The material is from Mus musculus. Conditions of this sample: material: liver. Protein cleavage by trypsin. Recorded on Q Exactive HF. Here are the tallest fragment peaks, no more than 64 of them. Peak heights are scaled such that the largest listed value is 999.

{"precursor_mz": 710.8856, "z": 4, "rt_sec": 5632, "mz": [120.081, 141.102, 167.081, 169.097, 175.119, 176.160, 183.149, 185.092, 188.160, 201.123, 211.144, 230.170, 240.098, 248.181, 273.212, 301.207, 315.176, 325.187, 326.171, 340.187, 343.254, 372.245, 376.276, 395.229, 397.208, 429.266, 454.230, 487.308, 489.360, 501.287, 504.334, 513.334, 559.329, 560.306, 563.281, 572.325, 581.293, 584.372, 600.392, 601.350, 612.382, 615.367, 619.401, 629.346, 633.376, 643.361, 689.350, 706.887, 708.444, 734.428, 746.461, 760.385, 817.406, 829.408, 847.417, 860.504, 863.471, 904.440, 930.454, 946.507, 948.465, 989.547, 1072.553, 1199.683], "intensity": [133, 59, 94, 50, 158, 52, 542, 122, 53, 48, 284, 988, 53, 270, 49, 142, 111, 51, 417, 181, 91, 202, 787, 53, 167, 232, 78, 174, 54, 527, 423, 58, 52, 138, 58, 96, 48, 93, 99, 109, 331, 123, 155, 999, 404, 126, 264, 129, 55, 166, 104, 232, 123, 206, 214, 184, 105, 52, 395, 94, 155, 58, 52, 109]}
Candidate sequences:
1. (+229.16)-AAEQMSTLPIDAPSPLENLEQK(+229.16) (prob. 99%)
Modifications: a TMT 6/10/11-plex tag on the N-terminus and a TMT 6/10/11-plex tag on K22; Molecular formula: C118[13C]8H208N28[15N]2O41S; Error: +3.2 ppm; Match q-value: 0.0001; Protein match: Microtubule-associated protein 4 (Map4, P27546); Position in protein: 604-625; Stretches of unproven order: L8-S14, P15-L16
Fragment matches: 141.102 (int. AP-CO); 167.081 (int. PS-H2O); 169.097 (int. AP); 183.149 (int. LP-CO); 185.092 (int. PS); 211.144 (int. LP); 230.170 (cleaved tag); 273.212 (a1); 301.207 (b1); 326.171 (int. PID); 340.187 (int. PLE); 372.245 (b2); 376.276 (y1); 395.229 (int. PSPL); 397.208 (int. PIDA); 454.230 (int. PLEN); 487.308 (y2-NH3); 501.287 (b3); 504.334 (y2); 581.293 (int. PIDAPS); 601.350 (a4); 615.367 (y3-H2O); 629.346 (b4); 633.376 (y3); 746.461 (y4); 760.385 (b5); 829.408 (b6-H2O); 847.417 (b6); 860.504 (y5); 930.454 (b7-H2O); 948.465 (b7); 989.547 (y6); 1199.683 (y8)